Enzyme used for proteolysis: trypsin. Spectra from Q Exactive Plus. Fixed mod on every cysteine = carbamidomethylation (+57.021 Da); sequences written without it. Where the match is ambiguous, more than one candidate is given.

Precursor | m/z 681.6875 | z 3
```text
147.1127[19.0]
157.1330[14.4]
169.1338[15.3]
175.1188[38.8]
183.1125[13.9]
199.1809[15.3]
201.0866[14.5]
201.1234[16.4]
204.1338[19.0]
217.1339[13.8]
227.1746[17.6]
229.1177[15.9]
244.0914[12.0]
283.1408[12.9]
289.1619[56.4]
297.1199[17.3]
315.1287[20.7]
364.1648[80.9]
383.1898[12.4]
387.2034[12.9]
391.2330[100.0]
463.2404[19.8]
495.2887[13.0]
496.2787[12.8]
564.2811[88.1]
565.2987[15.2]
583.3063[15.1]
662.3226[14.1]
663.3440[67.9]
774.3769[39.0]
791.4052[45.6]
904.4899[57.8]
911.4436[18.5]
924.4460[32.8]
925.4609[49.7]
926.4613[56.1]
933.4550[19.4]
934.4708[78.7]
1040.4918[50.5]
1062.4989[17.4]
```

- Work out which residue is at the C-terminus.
  Residue: lysine (K).

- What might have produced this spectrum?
  VPN[+0.9840]AISVNDEVLQVTVCGK
Conf.: very likely, 90%
Alternatives: n/a

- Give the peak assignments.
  {"147.1127": "y1", "169.1338": "a2", "183.1125": "int. IS-H2O", "201.1234": "int. IS", "204.1338": "y2", "229.1177": "int. EV", "364.1648": "y3", "383.1898": "b4", "387.2034": "y7-H2O^2+", "496.2787": "b5", "564.2811": "y5", "565.2987": "b6-H2O", "583.3063": "b6", "663.3440": "y6", "774.3769": "y14^2+", "791.4052": "y7", "904.4899": "y8", "911.4436": "b9", "1040.4918": "b10"}

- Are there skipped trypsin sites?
  No site was missed.

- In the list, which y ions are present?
  y1, y2, y3, y5, y6, y7, y8 and y14.